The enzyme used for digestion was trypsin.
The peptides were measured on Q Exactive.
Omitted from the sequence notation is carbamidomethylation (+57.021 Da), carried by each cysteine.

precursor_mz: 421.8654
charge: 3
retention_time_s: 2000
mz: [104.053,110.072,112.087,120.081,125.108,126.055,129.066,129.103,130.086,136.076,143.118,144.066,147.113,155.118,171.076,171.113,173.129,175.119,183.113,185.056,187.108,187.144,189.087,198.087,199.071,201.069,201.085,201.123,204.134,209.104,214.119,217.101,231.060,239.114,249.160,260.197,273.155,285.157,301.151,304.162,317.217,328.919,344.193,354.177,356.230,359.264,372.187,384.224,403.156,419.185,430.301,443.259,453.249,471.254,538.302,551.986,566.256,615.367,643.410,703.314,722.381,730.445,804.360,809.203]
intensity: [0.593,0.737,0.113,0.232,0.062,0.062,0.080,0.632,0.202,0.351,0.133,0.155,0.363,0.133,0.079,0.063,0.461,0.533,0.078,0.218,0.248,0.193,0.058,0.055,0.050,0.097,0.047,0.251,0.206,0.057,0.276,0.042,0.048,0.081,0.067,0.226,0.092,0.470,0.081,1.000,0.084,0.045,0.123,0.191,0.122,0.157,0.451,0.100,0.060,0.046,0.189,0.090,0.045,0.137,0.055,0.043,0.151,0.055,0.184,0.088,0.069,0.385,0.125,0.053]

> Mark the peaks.
175.119 = y1 | 304.162 = y2 | 419.185 = y3 | 566.256 = y4 | 703.314 = y5 | 804.360 = y6 | 104.053 = immonium M | 110.072 = immonium H | 112.087 = immonium R-NH3 | 120.081 = immonium F

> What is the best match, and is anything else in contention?
MNTLTHFDER
Match probability: 99%
Apparently also in the isolation window: LSGGVAVIK, 2+, precursor 422.27. Ions: 147.113 = y1 | 201.123 = b2 | 260.197 = y2 | 359.264 = y3 | 430.301 = y4 | 643.410 = y7 | 730.445 = y8